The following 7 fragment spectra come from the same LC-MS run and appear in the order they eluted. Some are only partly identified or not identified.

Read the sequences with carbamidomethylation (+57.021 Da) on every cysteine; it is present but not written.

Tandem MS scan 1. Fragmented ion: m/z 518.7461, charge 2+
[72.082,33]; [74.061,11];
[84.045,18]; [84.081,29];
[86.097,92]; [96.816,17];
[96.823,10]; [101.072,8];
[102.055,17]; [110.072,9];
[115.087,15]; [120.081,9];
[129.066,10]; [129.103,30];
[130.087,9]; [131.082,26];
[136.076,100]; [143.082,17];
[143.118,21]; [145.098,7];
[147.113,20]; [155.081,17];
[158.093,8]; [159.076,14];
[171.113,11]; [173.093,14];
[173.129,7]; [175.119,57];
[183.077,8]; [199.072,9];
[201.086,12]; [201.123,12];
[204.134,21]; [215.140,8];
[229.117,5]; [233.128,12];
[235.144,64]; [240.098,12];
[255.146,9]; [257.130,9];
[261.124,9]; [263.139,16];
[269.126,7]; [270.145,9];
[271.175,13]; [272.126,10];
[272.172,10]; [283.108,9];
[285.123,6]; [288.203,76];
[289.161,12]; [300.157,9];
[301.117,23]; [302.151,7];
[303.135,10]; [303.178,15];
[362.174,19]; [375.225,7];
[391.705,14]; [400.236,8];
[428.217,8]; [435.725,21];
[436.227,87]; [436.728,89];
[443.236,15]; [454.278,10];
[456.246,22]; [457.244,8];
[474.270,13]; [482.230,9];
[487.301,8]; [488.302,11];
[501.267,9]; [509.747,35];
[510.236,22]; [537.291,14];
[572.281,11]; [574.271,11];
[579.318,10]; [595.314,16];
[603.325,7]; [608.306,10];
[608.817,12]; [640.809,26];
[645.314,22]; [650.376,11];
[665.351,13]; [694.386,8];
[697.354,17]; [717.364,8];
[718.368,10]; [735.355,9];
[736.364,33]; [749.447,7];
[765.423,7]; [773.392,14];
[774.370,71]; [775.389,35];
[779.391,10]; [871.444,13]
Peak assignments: 175.119 y1 +R, 272.172 y2 +P, 443.236 y4 +GN, 574.271 y5 +M, 645.314 y6 +A, 263.139 b2 +YV, 158.093 y1-17, 255.146 y2-17, 235.144 a2, 509.747 precursor-18^2+, 510.236 precursor-17^2+, 269.126 int GNP, 300.157 int VEA, 72.082 V immonium, 84.045 E-18 immonium, 102.055 E immonium, 136.076 Y immonium
Peptide matches:
* YVEAMGNPR (prob. 90%)
PTMs: none
Theoretical neutral mass: 1035.4808 Da
Mass error: -3.0 ppm
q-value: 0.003
Termini: one end was not made by the enzyme
Order not shown by the fragments: Y1-V2, G6-N7

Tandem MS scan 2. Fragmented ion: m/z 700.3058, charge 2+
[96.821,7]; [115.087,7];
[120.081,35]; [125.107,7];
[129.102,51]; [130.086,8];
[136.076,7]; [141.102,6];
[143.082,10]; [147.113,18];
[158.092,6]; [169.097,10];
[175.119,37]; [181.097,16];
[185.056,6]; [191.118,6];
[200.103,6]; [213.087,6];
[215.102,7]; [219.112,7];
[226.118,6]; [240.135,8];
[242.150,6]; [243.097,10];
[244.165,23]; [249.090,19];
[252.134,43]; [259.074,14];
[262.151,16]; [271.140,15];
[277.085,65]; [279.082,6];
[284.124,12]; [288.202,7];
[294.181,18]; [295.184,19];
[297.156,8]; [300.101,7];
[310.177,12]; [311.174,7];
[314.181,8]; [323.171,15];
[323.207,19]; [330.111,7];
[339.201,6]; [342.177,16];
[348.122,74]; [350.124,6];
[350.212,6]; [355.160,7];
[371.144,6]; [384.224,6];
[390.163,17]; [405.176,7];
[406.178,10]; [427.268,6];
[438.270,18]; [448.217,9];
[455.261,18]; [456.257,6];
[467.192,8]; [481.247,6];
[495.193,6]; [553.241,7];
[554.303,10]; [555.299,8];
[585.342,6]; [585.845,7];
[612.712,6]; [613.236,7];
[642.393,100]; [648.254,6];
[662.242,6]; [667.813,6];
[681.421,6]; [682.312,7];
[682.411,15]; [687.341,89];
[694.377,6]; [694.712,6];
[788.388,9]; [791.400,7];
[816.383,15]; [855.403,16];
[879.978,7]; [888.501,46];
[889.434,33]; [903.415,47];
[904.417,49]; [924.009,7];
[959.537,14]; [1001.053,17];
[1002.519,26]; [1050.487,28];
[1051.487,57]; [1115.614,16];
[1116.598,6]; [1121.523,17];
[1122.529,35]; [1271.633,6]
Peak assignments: 175.119 y1 +R, 262.151 y2 +S, 448.217 y4 +GE, 687.341 y7 +PAA, 816.383 y8 +E, 903.415 y9 +S, 1050.487 y10 +F, 1121.523 y11 +A, 277.085 b2 +M(ox)E, 348.122 b3 +A, 495.193 b4 +F, 158.092 y1-17, 213.087 b2-64, 259.074 b2-18, 284.124 b3-64, 330.111 b3-18, 249.090 a2, 467.192 a4, 200.103 int AAG, 240.135 int PAA, 297.156 int PAAG, 120.081 F immonium, 904.417 y9 M+1, 1051.487 y10 M+1, 1122.529 y11 M+1
Peptide matches:
* M(ox)EAFSEPAAGESR selected as M+2 (prob. 99%)
PTMs: oxidation on M1
Theoretical neutral mass: 1396.5929 Da
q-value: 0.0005
Order not shown by the fragments: M1-E2, P7-A9, G10-E11

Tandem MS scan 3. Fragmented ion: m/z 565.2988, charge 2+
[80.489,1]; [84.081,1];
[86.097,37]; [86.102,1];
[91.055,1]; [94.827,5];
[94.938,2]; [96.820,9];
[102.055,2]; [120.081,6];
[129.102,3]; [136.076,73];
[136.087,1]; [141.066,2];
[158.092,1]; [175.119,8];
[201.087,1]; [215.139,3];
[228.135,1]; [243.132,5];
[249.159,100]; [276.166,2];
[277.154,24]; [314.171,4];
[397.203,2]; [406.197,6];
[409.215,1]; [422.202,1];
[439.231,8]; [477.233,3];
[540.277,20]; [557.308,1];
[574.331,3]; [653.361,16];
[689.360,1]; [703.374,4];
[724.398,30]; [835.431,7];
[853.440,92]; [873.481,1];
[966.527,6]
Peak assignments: 175.119 y1 +R, 276.166 y2 +T, 439.231 y3 +Y, 540.277 y4 +T, 653.361 y5 +L, 724.398 y6 +A, 853.440 y7 +E, 966.527 y8 +I, 277.154 b2 +YI, 406.197 b3 +E, 477.233 b4 +A, 158.092 y1-17, 422.202 y3-17, 835.431 y7-18, 249.159 a2, 201.087 int EA, 215.139 int LT, 243.132 int IE, 314.171 int IEA, 86.097 L/I immonium, 102.055 E immonium, 136.076 Y immonium
Peptide matches:
* YIEALTYTR (prob. 99%)
PTMs: none
Theoretical neutral mass: 1128.5815 Da
Mass error: +1.3 ppm
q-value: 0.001
Termini: one end was not made by the enzyme
Order not shown by the fragments: none

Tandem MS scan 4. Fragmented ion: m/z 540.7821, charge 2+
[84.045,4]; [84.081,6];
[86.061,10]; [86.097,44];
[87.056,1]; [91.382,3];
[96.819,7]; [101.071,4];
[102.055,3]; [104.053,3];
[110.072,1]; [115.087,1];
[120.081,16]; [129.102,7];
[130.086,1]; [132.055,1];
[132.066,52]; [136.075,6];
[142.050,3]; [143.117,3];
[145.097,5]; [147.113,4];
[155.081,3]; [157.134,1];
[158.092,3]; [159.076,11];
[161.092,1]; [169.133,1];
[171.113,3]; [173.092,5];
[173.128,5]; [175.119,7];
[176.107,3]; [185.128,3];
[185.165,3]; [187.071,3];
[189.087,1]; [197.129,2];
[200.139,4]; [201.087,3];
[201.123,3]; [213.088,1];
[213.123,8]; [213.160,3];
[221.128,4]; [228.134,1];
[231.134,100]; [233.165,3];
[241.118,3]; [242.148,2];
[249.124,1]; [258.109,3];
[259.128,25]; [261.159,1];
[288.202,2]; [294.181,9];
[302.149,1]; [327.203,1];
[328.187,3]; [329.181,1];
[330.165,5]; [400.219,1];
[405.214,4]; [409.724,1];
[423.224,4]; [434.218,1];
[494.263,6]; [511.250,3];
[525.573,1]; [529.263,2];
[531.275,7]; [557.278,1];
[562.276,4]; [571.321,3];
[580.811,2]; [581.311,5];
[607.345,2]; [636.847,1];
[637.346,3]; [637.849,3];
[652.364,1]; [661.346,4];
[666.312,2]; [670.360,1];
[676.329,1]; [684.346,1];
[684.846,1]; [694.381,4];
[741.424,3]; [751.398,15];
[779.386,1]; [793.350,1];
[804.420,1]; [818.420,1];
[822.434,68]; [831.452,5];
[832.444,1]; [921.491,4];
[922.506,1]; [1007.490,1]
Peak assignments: nothing assigned
Peptide matches: unassigned

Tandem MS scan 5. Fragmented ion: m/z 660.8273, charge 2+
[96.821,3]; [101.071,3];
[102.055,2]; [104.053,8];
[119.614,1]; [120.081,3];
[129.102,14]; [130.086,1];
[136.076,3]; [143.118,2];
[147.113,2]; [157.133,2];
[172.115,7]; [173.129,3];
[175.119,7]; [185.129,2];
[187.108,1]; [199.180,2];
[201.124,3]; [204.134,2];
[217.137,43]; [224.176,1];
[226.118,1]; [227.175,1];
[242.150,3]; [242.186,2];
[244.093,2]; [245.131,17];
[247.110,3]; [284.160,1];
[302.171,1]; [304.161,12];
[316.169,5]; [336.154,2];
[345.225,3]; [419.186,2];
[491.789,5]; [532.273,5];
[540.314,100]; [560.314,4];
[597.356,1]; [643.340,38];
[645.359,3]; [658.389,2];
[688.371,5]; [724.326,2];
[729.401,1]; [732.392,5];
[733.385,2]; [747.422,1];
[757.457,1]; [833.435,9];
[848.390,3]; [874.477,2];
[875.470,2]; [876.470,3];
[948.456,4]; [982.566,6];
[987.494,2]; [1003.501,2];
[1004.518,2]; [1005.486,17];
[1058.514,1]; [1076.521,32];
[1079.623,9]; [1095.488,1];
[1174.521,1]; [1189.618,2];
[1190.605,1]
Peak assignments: 175.119 y1 +R, 304.161 y2 +E, 419.186 y3 +D, 532.273 y4 +L, 645.359 y5 +I, 732.392 y6 +S, 833.435 y7 +T, 948.456 y8 +D, 1005.486 y9 +G, 1076.521 y10 +A, 245.131 b2 +ML, 316.169 b3 +A, 1058.514 y10-18, 217.137 a2, 242.150 int LAG, 244.093 int AGD, 284.160 int TSI-18, 302.171 int TSI, 102.055 E immonium, 104.053 M immonium
Peptide matches:
* MLAGDTSILDER (prob. 99%)
PTMs: none
Theoretical neutral mass: 1319.6391 Da
Mass error: +0.7 ppm
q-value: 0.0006
Termini: one end was not made by the enzyme
Order not shown by the fragments: M1-L2

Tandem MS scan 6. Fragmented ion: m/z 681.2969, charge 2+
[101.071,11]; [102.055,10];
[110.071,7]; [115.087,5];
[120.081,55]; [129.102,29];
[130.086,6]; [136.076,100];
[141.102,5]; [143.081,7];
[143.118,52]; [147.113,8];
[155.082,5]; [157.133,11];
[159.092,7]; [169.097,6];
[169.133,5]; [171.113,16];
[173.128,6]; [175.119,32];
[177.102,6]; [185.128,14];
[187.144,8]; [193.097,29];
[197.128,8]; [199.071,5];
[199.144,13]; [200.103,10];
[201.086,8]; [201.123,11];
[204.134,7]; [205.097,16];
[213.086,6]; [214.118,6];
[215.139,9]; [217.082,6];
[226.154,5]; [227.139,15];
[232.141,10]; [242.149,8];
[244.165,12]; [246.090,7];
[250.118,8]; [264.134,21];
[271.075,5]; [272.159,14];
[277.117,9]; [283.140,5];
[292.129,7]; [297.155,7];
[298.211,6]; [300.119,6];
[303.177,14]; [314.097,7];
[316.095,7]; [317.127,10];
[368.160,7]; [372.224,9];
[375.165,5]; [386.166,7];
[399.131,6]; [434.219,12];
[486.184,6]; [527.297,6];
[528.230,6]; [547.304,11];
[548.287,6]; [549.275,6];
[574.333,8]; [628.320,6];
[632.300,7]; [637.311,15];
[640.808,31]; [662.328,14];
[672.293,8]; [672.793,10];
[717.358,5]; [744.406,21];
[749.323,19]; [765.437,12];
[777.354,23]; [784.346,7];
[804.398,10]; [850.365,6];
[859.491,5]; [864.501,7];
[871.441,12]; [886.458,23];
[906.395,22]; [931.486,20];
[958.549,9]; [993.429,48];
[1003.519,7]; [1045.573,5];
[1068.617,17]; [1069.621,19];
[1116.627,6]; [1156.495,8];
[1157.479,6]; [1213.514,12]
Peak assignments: 175.119 y1 +R, 232.141 y2 +G, 303.177 y3 +A, 434.219 y4 +M, 547.304 y5 +L, 662.328 y6 +D, 777.354 y7 +D, 906.395 y8 +E, 993.429 y9 +S, 1156.495 y10 +Y, 1213.514 y11 +G, 205.097 b2 +FG, 368.160 b3 +Y, 177.102 a2, 102.055 E immonium, 120.081 F immonium, 136.076 Y immonium
Peptide matches:
* FGYSEDDLMAGR selected as M+1 (prob. 99%)
PTMs: none
Theoretical neutral mass: 1359.5765 Da
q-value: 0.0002
Order not shown by the fragments: none

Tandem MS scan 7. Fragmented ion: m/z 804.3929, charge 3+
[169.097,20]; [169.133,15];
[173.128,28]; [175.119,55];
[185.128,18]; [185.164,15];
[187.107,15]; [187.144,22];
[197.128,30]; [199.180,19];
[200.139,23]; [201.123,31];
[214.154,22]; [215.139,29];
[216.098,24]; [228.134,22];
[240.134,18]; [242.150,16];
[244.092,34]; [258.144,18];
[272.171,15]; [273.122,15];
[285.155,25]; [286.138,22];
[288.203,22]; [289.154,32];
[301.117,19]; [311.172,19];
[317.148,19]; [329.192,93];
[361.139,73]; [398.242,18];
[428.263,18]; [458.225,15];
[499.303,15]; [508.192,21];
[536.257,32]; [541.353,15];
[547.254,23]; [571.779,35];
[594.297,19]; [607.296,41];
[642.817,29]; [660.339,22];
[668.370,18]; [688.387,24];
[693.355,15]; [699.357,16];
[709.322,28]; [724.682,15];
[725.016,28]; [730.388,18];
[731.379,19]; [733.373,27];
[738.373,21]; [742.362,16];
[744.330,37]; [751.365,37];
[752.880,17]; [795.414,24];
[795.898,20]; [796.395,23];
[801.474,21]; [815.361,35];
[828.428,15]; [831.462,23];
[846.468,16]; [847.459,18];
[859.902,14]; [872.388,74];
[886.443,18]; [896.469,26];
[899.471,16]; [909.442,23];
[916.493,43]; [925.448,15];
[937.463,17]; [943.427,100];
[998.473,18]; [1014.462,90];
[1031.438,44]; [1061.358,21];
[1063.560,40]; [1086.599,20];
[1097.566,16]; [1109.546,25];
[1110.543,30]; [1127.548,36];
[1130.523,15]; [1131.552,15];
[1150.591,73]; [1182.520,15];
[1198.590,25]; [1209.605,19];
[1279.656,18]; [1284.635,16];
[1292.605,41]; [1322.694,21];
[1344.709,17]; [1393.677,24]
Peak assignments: 175.119 y1 +R, 594.297 y5, 709.322 y6 +N(deam), 872.388 y7 +Y, 943.427 y8 +A, 1014.462 y9 +A, 1127.548 y10 +L, 1198.590 y11 +A, 660.339 b6, 828.428 b8 +PA, 899.471 b9 +A, 536.257 b11^2+ +GD, 571.779 b12^2+ +A, 607.296 b13^2+ +A, 1284.635 b14 +A, 642.817 b14^2+, 699.357 b15^2+ +L, 909.442 b19^2+, 1109.546 y10-18, 240.134 int APA, 244.092 int AGD, 311.172 int APAA, 1110.543 y10-18 M+1
Peptide matches:
* LKAM(ox)EAPAAGDAAALAAYN(deam)NTFGR (prob. 95%)
PTMs: oxidation on M4 and deamidation on N19
Theoretical neutral mass: 2410.1587 Da
Mass error: -0.8 ppm
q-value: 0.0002
Order not shown by the fragments: L1-A6, P7-A8, G10-D11, N20-G23

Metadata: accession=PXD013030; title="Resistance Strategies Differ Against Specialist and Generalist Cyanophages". The study examines how naturally resistant marine Synechococcus cyanobacteria resist infection by specialist and generalist cyanophages, and whether resistance acts outside the cell (blocking entry) or inside it (arrest during infection). Proteomics was run on cyanobacterial cultures infected with cyanophages, plus an uninfected culture. Recorded for this sample: organism: Synechococcus; treatment: uninfected. The enzyme used for digestion was trypsin. Fragmentation: HCD; instrument: Q Exactive.